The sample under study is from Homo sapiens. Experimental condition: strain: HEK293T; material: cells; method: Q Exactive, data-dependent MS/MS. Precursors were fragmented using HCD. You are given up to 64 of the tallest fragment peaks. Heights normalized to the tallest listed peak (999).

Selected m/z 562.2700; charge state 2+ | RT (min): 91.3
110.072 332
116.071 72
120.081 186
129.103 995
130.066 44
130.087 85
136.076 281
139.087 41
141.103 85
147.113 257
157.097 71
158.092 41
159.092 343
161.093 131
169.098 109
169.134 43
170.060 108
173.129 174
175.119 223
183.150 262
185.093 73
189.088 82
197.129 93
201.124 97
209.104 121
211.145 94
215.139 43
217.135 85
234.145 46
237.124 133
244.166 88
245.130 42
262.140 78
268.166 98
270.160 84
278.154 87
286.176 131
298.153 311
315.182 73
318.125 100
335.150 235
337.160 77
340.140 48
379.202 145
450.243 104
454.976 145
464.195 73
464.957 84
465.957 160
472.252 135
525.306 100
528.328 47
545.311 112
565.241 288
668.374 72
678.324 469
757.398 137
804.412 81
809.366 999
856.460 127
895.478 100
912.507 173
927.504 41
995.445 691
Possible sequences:
  KWMITEC(cam)R - probable, 90%
Theoretical neutral mass: 1122.5314 Da
Share of listed intensity explained: 37%
Bonds covered: 7 of 7
From protein: Small ribosomal subunit protein uS7m (MRPS7, Q9Y2R9)
Location: 185-192
Precursor neutral mass: 1122.525 Da
Assigned peaks:
175.119: y1
335.150: y2
464.195: y3
565.241: y4
678.324: y5
809.366: y6
995.445: y7
315.182: b2
158.092: y1-NH3
318.125: y2-NH3
298.153: b2-NH3
159.092: imm. W